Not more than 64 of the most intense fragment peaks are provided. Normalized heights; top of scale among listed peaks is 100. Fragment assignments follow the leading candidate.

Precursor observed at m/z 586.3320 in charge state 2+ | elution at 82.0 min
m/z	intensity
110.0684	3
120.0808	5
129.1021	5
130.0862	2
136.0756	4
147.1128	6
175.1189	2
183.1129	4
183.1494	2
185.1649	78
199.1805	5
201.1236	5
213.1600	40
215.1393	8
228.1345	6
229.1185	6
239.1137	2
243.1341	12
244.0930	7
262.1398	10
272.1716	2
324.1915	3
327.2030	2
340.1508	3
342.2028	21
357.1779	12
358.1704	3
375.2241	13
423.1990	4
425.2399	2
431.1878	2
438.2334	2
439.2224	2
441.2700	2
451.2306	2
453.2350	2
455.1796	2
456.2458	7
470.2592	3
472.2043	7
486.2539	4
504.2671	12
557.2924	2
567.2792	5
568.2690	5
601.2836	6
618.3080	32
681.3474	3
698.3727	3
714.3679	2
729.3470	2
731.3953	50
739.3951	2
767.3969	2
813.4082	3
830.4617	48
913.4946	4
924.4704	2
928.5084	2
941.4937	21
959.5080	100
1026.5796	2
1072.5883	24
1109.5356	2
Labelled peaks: y1 = 147.11 | y2 = 262.14 | y3 = 375.22 | y4 = 504.27 | y5 = 618.31 | y6 = 731.40 | y7 = 830.46 | y8 = 959.51 | y9 = 1072.59 | b2 = 213.16 | b3 = 342.20 | b4 = 441.27 | y1-H2O = 129.10 | y1-NH3 = 130.09 | y4-H2O = 486.25 | y5-NH3 = 601.28 | y6-NH3 = 714.37 | y8-H2O = 941.49 | b3-H2O = 324.19 | a2 = 185.16 | EV-CO internal = 201.12 | LE-CO internal = 215.14 | LN internal = 228.13 | EV internal = 229.12 | LE internal = 243.13 | NE internal = 244.09 | VLN internal = 327.20 | LNE internal = 357.18 | EVLN internal = 456.25 | LNEL internal = 470.26 | NELD internal = 472.20
Interpretation: VLEVLNELDK 99%
Theoretical neutral mass: 1170.6496 Da
Precursor error: -0.1 ppm
Intensity explained: 86%
Bond coverage: 9 of 9
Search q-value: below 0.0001

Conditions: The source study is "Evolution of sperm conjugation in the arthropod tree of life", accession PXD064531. Recorded for this sample: organism: Cuerna striata; material: spermatostyles (pooled from several males); extract: SDS-PAGE gel slice, in-gel tryptic digest; fraction: gel slice 4. Digestion of the proteins employed trypsin. The instrument used was Orbitrap Fusion Lumos.